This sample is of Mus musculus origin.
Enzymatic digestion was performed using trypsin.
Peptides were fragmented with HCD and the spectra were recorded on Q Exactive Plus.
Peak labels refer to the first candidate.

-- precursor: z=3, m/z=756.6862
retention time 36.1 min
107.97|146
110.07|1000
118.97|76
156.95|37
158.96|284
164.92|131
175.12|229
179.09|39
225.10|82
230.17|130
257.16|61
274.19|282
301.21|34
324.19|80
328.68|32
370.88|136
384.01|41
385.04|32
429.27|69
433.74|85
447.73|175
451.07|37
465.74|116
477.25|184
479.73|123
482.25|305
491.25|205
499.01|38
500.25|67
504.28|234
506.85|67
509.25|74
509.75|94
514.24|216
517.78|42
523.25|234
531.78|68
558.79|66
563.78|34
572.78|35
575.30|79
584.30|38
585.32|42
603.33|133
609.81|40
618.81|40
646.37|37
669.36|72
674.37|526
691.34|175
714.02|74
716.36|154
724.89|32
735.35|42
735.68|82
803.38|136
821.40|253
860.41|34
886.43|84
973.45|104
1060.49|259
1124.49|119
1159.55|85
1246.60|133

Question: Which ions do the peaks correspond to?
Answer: 175.12: y1 +R | 274.19: y2 +V | 504.28: y4 +TE | 716.36: y6 +PD | 803.38: y7 +S | 1124.49: y10 +SSM[Oxidation] | 301.21: b1 +[TMT6plex]-A | 429.27: b2 +Q | 603.33: b4 +SS | 674.37: b5 +A | 821.40: b6 +M[Oxidation] | 479.73: b7^2 +H | 523.25: b8^2 +S | 572.78: b9^2 +V | 257.16: y2-NH3 | 886.43: y8-CH4SO | 973.45: y9-CH4SO | 1060.49: y10-CH4SO | 1159.55: y11-CH4SO | 585.32: b4-H2O | 514.24: b8-H2O^2 | 563.78: b9-H2O^2 | 646.37: a5 | 735.35: p-CH4SO^3 | 225.10: int HS | 110.07: immonium H | 230.17: tag ion | 735.68: p-CH4SO^3 M+1

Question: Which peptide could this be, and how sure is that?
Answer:
1. [TMT6plex]-AQSSAM[Oxidation]HSVSSM[Oxidation]SPDTEVR, probability 99%

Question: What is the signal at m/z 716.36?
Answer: m/z 716.36 represents y6, namely the last 6 residues (PDTEVR), charge 1+.

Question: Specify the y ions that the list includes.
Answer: y1, y2, y4, y6, y7 and y10.